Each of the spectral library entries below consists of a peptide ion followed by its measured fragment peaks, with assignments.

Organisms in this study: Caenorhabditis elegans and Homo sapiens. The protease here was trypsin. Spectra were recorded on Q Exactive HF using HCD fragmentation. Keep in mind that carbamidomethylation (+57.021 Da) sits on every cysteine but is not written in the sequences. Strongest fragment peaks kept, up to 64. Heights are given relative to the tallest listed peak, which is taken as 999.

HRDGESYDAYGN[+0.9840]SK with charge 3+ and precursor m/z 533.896
120.081	100	?
127.087	169	?
128.071	127	?
129.103	873	y1-H2O
130.087	477	y1-NH3
131.082	461	?
136.076	976	imm. Y
141.103	102	?
143.082	136	?
147.113	999	y1
155.082	130	?
159.077	340	?
173.092	103	?
175.120	484	?
187.107	232	?
201.124	190	?
204.135	212	?
207.114	127	?
212.104	198	?
215.139	118	?
216.135	104	y2-H2O
223.108	111	?
224.103	113	?
226.119	119	?
228.134	218	?
229.131	108	?
234.145	670	y2
242.114	142	?
255.145	157	?
256.166	185	?
258.146	302	?
262.141	133	?
272.135	200	?
284.135	172	?
285.090	389	?
288.203	260	?
291.167	411	?
298.133	160	b5++
322.188	230	?
332.644	103	b6-H2O++
341.648	290	b6++
349.172	104	y3
400.179	102	?
406.192	220	y4
409.185	213	?
418.189	130	?
430.231	229	?
480.694	545	b8++
482.183	120	?
515.282	275	?
516.274	162	?
524.749	113	?
569.259	169	y5
595.260	158	b5
597.209	276	?
640.297	129	y6
641.318	143	?
664.277	172	b6-H2O
682.290	119	b6
728.354	119	?
745.313	150	?
755.326	112	y7
845.299	116	?
960.384	121	b8
Probability correct: 99%